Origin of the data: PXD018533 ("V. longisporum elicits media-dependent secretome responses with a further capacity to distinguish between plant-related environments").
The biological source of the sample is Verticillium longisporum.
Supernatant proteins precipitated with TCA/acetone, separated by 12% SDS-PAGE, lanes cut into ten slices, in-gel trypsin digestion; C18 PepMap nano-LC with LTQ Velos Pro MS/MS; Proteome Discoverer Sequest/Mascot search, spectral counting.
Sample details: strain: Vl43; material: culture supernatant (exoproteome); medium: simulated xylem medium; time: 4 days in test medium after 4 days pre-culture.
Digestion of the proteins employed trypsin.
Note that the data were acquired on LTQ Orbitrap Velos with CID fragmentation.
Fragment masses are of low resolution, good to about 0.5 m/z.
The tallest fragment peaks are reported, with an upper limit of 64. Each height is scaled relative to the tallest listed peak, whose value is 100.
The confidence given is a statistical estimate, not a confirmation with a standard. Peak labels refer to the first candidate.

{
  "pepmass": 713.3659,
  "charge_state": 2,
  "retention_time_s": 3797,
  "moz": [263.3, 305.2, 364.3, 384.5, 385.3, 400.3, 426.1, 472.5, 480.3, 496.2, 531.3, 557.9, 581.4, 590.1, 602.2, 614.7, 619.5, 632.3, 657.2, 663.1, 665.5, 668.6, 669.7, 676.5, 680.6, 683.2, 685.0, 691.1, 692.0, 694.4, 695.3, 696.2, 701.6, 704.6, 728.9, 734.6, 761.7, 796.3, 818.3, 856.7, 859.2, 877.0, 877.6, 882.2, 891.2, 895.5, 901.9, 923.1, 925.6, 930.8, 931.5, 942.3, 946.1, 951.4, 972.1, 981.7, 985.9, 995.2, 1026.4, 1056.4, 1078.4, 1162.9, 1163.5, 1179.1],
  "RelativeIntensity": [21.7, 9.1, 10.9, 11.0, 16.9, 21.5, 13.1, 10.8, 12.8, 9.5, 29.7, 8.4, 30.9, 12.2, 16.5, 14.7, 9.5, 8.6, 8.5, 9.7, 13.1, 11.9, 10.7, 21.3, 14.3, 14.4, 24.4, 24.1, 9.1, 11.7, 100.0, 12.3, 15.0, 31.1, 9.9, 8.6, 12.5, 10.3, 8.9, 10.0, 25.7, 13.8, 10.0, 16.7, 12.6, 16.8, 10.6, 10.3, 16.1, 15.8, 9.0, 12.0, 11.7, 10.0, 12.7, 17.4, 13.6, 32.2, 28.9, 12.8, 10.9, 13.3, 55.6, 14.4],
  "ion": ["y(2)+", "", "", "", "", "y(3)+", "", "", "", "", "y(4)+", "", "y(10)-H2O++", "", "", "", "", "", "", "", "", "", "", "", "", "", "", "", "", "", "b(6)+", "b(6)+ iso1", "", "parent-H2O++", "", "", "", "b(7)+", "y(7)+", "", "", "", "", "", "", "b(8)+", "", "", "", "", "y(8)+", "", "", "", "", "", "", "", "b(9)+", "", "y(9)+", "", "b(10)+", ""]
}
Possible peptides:
#1 FVTFLSTVMHPF (confidence 99%)
Modified residues: none; Formula: C70H100N14O16S; Calculated mass: 1424.7162 Da; Precursor mass error: +0.7 ppm; Backbone bonds with an ion: 8 of 11; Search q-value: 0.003; Protein: Glucose-methanol-choline oxidoreductase N-terminal domain-containing protein (BN1708_015652, A0A0G4M6Y8); Position in protein: 430-441; Organism: Verticillium longisporum; Peptide ends: one end was not made by the enzyme; Stretches of unproven order: F1-T3, P11-F12